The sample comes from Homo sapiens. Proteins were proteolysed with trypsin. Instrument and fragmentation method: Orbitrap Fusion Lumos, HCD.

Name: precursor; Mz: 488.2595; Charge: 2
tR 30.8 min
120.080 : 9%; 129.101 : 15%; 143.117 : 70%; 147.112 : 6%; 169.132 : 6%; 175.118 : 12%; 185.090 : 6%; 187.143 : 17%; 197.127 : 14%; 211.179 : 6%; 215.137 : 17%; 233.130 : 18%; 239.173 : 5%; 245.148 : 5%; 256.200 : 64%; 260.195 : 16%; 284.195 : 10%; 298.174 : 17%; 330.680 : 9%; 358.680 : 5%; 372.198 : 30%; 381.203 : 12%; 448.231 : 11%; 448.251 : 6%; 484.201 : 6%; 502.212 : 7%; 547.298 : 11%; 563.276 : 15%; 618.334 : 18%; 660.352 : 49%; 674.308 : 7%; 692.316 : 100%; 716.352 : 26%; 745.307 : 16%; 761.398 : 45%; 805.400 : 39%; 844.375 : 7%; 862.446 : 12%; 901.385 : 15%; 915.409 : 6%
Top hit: (cam)-LLEDSVSR
Probability correct: 85%
PTMs: carbamidomethylation on the N-terminus
Formula: C40H70N12O16
Error: +1.2 ppm
Explained intensity: 42%
Cleavages seen: 5 of 7
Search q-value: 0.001
Order not shown by the fragments: S5-S7
Peak identities:
y1+ +R	175.12
y4+ +SVS	448.25
y5+ +D	563.28
y6+ +E	692.32
y7+ +L	805.40
b2+ +(cam)-LL	284.20
y6-H2O+	674.31
a1+	143.12
a2+	256.20